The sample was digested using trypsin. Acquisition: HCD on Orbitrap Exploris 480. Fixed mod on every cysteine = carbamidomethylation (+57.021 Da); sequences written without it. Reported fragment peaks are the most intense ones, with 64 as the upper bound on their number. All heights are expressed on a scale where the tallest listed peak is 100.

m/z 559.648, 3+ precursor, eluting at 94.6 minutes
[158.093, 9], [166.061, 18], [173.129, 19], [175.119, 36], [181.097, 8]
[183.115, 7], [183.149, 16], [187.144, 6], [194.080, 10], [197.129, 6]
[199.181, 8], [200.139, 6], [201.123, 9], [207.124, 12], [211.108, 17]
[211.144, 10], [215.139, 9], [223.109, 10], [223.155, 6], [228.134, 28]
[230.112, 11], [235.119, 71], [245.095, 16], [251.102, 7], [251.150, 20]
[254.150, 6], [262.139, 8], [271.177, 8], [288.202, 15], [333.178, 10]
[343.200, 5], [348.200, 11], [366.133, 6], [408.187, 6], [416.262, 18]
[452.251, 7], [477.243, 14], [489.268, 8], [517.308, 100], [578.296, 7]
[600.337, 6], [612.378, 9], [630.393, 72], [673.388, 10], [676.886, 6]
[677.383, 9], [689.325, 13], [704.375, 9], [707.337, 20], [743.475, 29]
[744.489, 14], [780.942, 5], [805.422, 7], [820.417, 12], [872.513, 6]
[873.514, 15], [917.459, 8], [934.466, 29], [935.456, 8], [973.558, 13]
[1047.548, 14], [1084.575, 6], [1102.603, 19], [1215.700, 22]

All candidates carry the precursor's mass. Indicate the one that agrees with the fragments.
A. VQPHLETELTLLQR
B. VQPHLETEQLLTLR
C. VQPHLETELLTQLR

C
Counting the matched b and y ions gives 14 for A, 12 for B and 16 for C.

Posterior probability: 99%
Assigned peaks:
mz,ion
517.31,y4
630.39,y5
235.12,internal PH
175.12,y1
934.47,b8
743.48,y6
228.13,b2
1215.70,y10
251.15,internal HL
707.34,internal PHLETE
1102.60,y9
416.26,y3
211.11,b2-NH3
288.20,y2
1047.55,b9
477.24,internal PHLE
973.56,y8
207.12,internal PH-CO
348.20,internal PHL
230.11,internal TQ
223.11,b4-NH3++
677.38,y11++ iso1
158.09,y1-NH3
612.38,y5-H2O
215.14,internal LT
704.38,b6
271.18,y2-NH3
805.42,b7
578.30,internal PHLET
872.51,y7
676.89,y11++
187.14,internal LT-CO
200.14,a2
197.13,internal LT-H2O
223.16,internal HL-CO
343.20,internal LTQ